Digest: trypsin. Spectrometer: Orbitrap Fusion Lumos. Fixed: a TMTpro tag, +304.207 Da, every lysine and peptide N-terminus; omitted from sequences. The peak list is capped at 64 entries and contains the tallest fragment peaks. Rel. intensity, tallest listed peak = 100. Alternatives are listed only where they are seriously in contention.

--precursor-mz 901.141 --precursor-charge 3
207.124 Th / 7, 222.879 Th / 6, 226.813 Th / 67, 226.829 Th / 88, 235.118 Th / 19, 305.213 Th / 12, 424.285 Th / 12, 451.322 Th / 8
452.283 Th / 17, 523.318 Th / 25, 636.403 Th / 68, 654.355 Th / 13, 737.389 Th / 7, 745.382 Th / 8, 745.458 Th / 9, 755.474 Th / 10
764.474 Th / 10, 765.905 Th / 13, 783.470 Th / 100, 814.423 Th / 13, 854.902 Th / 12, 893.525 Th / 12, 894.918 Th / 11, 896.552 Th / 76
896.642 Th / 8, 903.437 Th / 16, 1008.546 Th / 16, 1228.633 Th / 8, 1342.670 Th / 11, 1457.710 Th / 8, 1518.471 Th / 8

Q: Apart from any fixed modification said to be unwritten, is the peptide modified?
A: No.

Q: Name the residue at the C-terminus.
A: Glutamate, i.e. E.

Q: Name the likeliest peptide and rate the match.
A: FAIFIPHNDNGYDEAKIE
Estimated confidence: 99%
Other contenders: none

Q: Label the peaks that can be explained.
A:
b4 783.47
b5 896.55
b3 636.40
b2 523.32
int(PH) 235.12
b1 452.28
y6 1008.55
y13(2+) 903.44
b11(2+) 765.91
a1 424.29
intact tag 305.21
y12(2+) 854.90
y5 893.53
y13-17(2+) 894.92
y9 1342.67
a4 755.47
y4 764.47
y10 1457.71
y8 1228.63
int(PH-28) 207.12
b10(2+) 737.39

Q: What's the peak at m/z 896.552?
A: The peak at m/z 896.552 is b5: the first 5 residues (FAIFI), charge 1+.

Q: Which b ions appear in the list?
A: b1, b2, b3, b4, b5, b10 and b11.

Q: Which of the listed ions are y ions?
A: y4, y5, y6, y8, y9, y10, y12 and y13.